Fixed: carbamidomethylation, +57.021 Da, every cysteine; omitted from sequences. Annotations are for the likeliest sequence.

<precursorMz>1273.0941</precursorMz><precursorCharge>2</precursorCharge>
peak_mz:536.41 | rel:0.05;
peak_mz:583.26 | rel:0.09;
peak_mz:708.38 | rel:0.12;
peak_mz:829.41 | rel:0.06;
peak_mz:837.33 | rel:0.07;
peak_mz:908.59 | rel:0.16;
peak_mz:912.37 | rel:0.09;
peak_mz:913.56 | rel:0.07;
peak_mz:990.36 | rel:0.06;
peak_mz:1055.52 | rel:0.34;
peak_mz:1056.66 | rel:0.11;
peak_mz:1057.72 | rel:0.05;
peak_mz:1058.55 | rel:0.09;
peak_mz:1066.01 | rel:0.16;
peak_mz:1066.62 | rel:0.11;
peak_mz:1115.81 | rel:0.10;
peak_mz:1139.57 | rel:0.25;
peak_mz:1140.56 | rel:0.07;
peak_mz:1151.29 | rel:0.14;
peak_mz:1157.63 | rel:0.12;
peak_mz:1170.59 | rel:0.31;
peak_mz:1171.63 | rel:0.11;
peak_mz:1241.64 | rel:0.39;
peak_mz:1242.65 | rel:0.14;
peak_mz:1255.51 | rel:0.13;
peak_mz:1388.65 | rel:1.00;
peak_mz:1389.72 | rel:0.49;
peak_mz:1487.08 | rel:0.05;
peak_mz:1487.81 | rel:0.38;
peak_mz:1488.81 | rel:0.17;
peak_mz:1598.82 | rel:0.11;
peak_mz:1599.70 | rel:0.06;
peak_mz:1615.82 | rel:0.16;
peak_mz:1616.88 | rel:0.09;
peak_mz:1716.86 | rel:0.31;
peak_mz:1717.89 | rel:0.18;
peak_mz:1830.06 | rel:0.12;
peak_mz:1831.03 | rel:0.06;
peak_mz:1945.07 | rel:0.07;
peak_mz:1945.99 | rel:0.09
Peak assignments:
1388.65	y12
1389.72	y12 M+1
1241.64	y11
1487.81	y13
1055.52	y9
1716.86	y15
1170.59	y10
1139.57	b10-H2O
1717.89	y15 M+1
1488.81	y13 M+1
1615.82	y14
1066.01	y18^2
908.59	y8
1151.29	y20^2
1242.65	y11 M+1
708.38	y6
1830.06	y16
1157.63	b10
1056.66	y9 M+1
1171.63	y10 M+1
1598.82	y14-NH3
1115.81	y19^2
1616.88	y14 M+1
912.37	b8-H2O
1058.55	b9
583.26	b5-H2O
1945.99	y17 M+1
837.33	y7
1945.07	y17
913.56	b8-H2O M+1
1831.03	y16 M+1
829.41	b7
1599.70	y14-NH3 M+1
536.41	y4
Putative peptide: EDAVWDLTQVFADFAEGDFHPK[+8.0142] (almost certain, 99%)
Mods: a heavy SILAC label on K22
Molecular formula: C111[13C]6H161N25[15N]2O37
Monoisotopic mass: 2544.1689 Da
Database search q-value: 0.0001
Protein: Uncharacterized protein SAV0968 (SAV0968, Q99VC2)
Protein positions: 21-42
Organism: Staphylococcus aureus
Neutral mass: 2544.174 Da
Residues the ladder does not order: E1-D2, G17-D18, F19-K22

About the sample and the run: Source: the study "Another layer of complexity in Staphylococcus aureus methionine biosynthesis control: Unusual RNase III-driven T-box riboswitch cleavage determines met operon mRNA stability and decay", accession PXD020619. The sample analysed here came from Staphylococcus aureus subsp. aureus str. Newman. Digest: trypsin. Method used for fragmentation: CID. Low-resolution MS/MS; allow 0.5 m/z on fragment masses.